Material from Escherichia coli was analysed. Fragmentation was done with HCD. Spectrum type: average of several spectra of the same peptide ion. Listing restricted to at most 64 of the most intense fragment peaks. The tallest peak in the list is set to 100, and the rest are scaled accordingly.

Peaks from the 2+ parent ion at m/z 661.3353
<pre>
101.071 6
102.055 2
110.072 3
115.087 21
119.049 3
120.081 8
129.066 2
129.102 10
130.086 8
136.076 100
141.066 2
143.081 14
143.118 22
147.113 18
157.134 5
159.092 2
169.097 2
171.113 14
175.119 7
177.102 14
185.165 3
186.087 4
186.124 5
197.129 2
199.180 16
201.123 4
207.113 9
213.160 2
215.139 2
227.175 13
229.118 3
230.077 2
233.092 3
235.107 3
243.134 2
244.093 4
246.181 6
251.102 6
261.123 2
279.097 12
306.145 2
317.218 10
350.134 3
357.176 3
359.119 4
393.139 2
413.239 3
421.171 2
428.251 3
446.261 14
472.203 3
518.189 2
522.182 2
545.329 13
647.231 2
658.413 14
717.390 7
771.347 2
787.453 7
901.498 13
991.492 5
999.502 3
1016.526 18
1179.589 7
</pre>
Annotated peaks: 147.113: y1, 246.181: y2, 317.218: y3, 446.261: y4, 545.329: y5, 658.413: y6, 787.453: y7, 901.498: y8, 1016.526: y9, 1179.589: y10, 143.081: b2, 306.145: b3, 421.171: b4, 129.102: y1-H2O, 130.086: y1-NH3, 428.251: y4-H2O, 999.502: y9-NH3, 518.189: b5-NH3, 647.231: b6-NH3, 115.087: a2, 143.118: int(AV-CO), 171.113: int(AV), 185.165: int(LV-CO), 201.123: int(VE-CO), 207.113: int(AY-CO), 213.160: int(LV), 215.139: int(EL-CO), 229.118: int(VE), 230.077: int(DN), 235.107: int(AY), 243.134: int(EL), 244.093: int(NE), 251.102: int(YD-CO), 279.097: int(YD), 350.134: int(AYD), 357.176: int(NEL), 359.119: int(DNE), 393.139: int(YDN), 413.239: int(LVEA), 472.203: int(DNEL), 522.182: int(YDNE), 102.055: imm(E), 136.076: imm(Y)
Peptide call: AAYDNELVEAVK
Confidence: high, 99%
Modified residues: none
Elemental formula: C58H92N14O21
Theoretical neutral mass: 1320.6561 Da
Share of listed intensity explained: 78%
Bonds covered: 10 of 11
From protein: Probable L,D-transpeptidase YcbB (ycbB, P22525)
Position in protein: 315-326